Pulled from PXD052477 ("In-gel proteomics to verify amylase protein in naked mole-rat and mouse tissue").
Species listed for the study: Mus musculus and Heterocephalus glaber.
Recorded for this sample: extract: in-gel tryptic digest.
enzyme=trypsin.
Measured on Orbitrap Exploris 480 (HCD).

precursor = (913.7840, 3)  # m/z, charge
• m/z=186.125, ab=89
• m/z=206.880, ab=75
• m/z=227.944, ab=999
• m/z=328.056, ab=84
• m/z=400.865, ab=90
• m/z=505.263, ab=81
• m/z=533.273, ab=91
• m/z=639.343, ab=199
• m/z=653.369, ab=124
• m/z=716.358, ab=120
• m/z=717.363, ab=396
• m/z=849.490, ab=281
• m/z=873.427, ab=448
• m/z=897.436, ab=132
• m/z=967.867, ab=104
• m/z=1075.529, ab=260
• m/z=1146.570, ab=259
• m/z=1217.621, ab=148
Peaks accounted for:
m/z 505.26: y5
m/z 873.43: y9
m/z 1075.53: y11 +TT
m/z 1146.57: y12 +A
m/z 1217.62: y13 +A
m/z 897.44: b8
m/z 533.27: b10^2 +PA
m/z 717.36: b14-H2O^2
Match: EEPKQADVPAAVTDAAATTPAAEDAATK
Match probability: 90%
Chemical formula: C115H187N31O46 | Theoretical neutral mass: 2738.3246 Da | Bond coverage: 7 of 27 | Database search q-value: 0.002 | Residues whose order the peaks leave open: E1-V8, P9-A10, A11-A15, P20-E23, D24-K28